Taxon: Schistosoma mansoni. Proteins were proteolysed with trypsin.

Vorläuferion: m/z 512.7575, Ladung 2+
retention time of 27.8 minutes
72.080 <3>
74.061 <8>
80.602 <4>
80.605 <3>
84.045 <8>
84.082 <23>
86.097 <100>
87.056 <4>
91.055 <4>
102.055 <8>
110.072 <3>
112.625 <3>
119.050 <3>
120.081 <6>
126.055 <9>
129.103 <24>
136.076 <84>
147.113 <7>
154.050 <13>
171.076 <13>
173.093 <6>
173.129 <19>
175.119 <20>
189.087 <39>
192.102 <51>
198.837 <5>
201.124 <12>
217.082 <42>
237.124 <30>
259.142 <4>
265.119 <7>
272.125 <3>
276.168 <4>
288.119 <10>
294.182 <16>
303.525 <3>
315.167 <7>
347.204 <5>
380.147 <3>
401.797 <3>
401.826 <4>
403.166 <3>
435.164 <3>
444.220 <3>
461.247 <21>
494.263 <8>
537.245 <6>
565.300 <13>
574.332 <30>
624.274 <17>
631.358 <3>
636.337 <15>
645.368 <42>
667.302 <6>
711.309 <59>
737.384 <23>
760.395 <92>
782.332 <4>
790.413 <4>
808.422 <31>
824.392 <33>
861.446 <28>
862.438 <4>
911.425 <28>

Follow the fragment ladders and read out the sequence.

The precursor m/z of 512.7575 at charge 2+ translates to a neutral mass of 1023.500 Da.

For the y series, read from the C-terminus and start from water plus a proton (19.018):
y1 175.119: +156.101 = R
y2 276.168: +101.049 = T
y3 347.204: +71.036 = A
y4 461.247: +114.043 = N
y5 574.332: +113.085 = L/I
y6 645.368: +71.036 = A
y7 760.395: +115.027 = D
y8 861.446: +101.051 = T
Mass difference, last y ion to MH+: 163.06 = Y

Reading from the N-terminal end, the b series starts at a proton (1.007):
b2 265.119: +264.112 = a gap, perhaps T + Y
b3 380.147: +115.028 = D

matched_peptide = YTDALNATR; calculated_mass = 1023.499 Da. The ladders do not distinguish L from I.

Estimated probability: 99%
Explained peaks: 74.061 = imm. T, 86.097 = imm. L/I, 87.056 = imm. N, 136.076 = imm. Y, 173.093 = internal AT, 175.119 = y1, 189.087 = internal TD-CO, 217.082 = internal TD, 237.124 = a2, 259.142 = y2-NH3, 265.119 = b2, 276.168 = y2, 288.119 = internal TDA, 347.204 = y3, 380.147 = b3, 444.220 = y4-NH3, 461.247 = y4, 574.332 = y5, 645.368 = y6, 760.395 = y7, 861.446 = y8